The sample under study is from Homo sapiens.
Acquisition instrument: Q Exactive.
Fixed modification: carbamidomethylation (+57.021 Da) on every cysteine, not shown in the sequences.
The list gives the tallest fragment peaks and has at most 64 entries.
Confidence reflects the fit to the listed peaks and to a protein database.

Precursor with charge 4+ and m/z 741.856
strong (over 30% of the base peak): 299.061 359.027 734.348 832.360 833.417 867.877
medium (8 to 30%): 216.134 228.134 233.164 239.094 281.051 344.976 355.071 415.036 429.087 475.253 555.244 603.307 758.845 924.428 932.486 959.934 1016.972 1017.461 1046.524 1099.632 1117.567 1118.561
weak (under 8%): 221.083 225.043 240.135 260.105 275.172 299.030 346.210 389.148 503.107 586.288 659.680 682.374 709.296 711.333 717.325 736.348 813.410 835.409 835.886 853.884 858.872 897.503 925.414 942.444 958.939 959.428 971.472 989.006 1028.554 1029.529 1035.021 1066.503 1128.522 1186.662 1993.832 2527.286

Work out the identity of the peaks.
275.172 -> y2 +QK, 346.210 -> y3 +A, 475.253 -> y4 +E, 603.307 -> y5 +Q, 734.348 -> y6 +M, 833.417 -> y7 +V, 932.486 -> y8 +V, 1046.524 -> y9 +N, 1117.567 -> y10 +A, 216.134 -> b2 +SK, 897.503 -> b8, 1028.554 -> b9 +M, 758.845 -> b13²⁺, 832.360 -> b14²⁺ +M[+15.9949], 555.244 -> b14³⁺, 867.877 -> b15²⁺ +A, 924.428 -> b16²⁺ +L, 959.934 -> b17²⁺ +A, 1016.972 -> b18²⁺ +N, 1066.503 -> b19²⁺ +V, 711.333 -> b19³⁺, 586.288 -> y5-NH3, 717.325 -> y6-NH3, 858.872 -> b15-H2O²⁺, 260.105 -> int. MQ, 389.148 -> int. MQE, 682.374 -> int. PDKDLL, 1017.461 -> b18²⁺+i, 1118.561 -> y10+i

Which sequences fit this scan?
SKPDKDLLMEEDDM[+15.9949]ALANVVMQEAQK (0.98)

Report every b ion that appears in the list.
b2, b8, b9, b13, b14, b15, b16, b17, b18 and b19.

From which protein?
Condensin-2 complex subunit D3 (NCAPD3, P42695), residues 1161 to 1186.